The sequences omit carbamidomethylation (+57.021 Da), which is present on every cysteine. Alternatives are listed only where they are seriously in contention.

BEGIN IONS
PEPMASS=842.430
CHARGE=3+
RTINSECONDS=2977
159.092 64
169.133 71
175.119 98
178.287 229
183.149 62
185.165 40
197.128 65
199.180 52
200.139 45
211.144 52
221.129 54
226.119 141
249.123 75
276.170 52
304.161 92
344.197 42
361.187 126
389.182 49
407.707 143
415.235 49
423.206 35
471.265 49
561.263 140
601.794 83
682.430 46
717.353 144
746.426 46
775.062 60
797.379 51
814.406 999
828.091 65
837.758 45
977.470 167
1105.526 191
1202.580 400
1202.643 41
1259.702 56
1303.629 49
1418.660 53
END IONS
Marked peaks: 175.119 y1 +R, 304.161 y2 +E, 561.263 y5 +GAE, 717.353 y7 +GV, 814.406 y8 +P, 407.707 y8^2, 977.470 y9 +Y, 1105.526 y11 +GA, 1202.580 y12 +P, 601.794 y12^2, 1303.629 y13 +T, 1418.660 y14 +D, 276.170 b2 +FK, 423.206 b3 +M(+15.99), 746.426 b6 +PII, 797.379 y8-NH3, 682.430 b6-CH4SO, 415.235 b7-H2O^2, 1259.702 b11-CH4SO, 183.149 PI-CO internal, 211.144 PI internal, 221.129 TF-CO internal, 226.119 PGA internal, 249.123 TF internal, 389.182 PGAY internal, 471.265 M(+15.99)PII internal
Interpretation: FKM(+15.99)PIITFIDTPGAYPGVGAEER - 0.99
Modifications: oxidation on M3
Calculated mass: 2524.2672 Da
Intensity explained: 78%
Protein match: Acetyl-coenzyme A carboxylase carboxyl transferase subunit alpha (accA, P0ABD6)
Location: 153-175
Species: Escherichia coli
Order not fixed by the main ion series: F1-K2, P4-I6, T7-I9, G13-A14, G17-V18, G19-E21

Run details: Source organism: Escherichia coli. Sample conditions: run type: fraction series; strain: K12; material: affinity pull-down eluate from cell lysate; genotype: SPA-tagged yacL; treatment: anti-FLAG pull-down, bait YacL; extract: sulfo-SDA crosslinked tryptic peptides, peptide size exclusion fraction; fraction: SEC fraction 07. Proteolytic enzyme: trypsin. Instrument of acquisition: Orbitrap Fusion Lumos.